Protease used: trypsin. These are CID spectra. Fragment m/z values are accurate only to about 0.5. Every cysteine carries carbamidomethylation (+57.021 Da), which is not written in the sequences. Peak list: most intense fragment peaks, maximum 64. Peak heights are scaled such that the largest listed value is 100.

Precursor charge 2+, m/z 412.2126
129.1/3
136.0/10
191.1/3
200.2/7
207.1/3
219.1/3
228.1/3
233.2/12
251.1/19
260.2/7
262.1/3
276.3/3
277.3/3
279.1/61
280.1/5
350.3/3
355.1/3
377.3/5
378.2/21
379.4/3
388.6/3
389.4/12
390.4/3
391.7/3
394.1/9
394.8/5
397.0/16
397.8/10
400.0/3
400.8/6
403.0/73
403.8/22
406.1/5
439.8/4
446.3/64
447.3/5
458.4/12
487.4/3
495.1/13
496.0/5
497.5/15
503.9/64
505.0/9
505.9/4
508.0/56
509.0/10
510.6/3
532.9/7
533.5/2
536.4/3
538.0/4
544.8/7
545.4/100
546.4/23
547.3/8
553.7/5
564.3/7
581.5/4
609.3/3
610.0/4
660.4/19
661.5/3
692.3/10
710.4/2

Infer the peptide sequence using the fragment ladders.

The precursor ion (m/z 412.2126, charge 2+) has a neutral mass of 822.411 Da.

y-ion series, C-terminus onward, starting at 19.018 (water plus a proton):
y2 260.2: +241.2 = tentatively K/Q + L/I, order unknown
y3 389.4: +129.2 = E
y4 446.3: +56.9 = G
y5 545.4: +99.1 = V
y6 660.4: +115.0 = D
The gap from the last y ion to the whole peptide (MH+) is 163.0, which corresponds to Y

From a start of one proton (1.007), the b ions read from the N-terminal end:
b2 279.1: +278.1 = tentatively D + Y, or F + M, or M + M(+15.99), order unknown
b3 378.2: +99.1 = V
b? 564.3: +186.1 = tentatively W, or A + D, or E + G, or S + V, order unknown
b? 692.3: +128.0 = K/Q
From the final b ion to the full peptide (MH+, water subtracted): 113.1 = L/I

Sequence matched: YDVGEKL (theoretical mass 822.412 Da). Caveat: nothing in these steps tells L from I or K from Q.

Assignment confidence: 0.99
Ions assigned: 545.4 = y5; 403.0 = precursor-H2O++; 446.3 = y4; 279.1 = b2; 546.4 = y5 M+1; 378.2 = b3; 660.4 = y6; 251.1 = a2; 389.4 = y3; 692.3 = b6; 564.3 = b5; 260.2 = y2; 447.3 = y4 M+1; 350.3 = a3; 390.4 = y3 M+1; 661.5 = y6 M+1; 379.4 = b3 M+1